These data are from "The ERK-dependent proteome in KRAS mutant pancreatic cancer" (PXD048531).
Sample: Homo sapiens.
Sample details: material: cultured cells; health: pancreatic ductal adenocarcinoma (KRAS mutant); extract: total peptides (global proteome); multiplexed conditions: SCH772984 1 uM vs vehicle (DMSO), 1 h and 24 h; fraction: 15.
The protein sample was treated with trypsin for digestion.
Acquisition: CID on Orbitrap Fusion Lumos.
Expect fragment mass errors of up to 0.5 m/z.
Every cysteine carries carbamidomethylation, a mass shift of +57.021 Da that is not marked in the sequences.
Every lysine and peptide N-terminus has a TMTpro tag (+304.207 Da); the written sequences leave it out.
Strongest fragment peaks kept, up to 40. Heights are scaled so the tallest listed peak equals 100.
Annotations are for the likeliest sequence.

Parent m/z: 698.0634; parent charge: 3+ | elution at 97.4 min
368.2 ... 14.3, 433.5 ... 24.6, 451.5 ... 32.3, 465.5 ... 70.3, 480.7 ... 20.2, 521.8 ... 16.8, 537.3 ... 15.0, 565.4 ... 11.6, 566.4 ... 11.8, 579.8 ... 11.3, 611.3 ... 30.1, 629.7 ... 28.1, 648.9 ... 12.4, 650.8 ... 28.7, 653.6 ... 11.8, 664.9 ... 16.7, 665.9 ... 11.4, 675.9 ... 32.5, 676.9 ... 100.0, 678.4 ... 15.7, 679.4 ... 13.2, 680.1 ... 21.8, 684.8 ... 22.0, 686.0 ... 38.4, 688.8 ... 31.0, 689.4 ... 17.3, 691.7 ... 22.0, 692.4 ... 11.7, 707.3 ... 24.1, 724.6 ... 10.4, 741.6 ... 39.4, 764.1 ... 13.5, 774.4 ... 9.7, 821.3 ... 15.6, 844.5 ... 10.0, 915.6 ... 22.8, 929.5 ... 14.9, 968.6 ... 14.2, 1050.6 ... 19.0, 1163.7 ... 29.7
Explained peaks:
m/z 451.5: y1
m/z 368.2: y3++
m/z 929.5: y5
m/z 465.5: y5++
m/z 521.8: y6++
m/z 774.4: b5
m/z 1050.6: b7
m/z 1163.7: b8
m/z 692.4: prec-H2O+++
Rank 1: DLGLAFEIPPHM[Oxidation]K
Match confidence: 90%
Close rivals: none in contention
Elemental formula: C84[13C]14H156N18[15N]4O25S
Theoretical neutral mass: 2091.1684 Da
Error: -0.0 ppm
Share of listed intensity explained: 24%
Bond coverage: 5 of 12
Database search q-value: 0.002
Organism: Homo sapiens
Observed mass: 2091.168 Da
Order taken from the database: D1-A5, F6-E7, H11-M12